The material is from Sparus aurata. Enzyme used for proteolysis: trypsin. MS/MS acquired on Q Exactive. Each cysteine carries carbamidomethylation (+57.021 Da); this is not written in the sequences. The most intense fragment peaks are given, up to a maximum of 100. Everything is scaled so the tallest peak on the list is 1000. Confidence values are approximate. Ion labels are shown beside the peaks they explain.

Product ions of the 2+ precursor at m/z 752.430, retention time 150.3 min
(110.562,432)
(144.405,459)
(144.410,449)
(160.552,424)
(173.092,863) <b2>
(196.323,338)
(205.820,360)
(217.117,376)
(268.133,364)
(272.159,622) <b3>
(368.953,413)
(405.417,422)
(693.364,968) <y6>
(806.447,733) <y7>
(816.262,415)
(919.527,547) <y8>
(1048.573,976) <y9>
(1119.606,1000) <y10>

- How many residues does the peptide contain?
  A total of 14 residues.

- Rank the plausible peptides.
    TAVLAELLNSLGFR, probability 99%

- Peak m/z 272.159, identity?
  m/z 272.159 is due to b3, that is, the first 3 residues (TAV), charge 1+.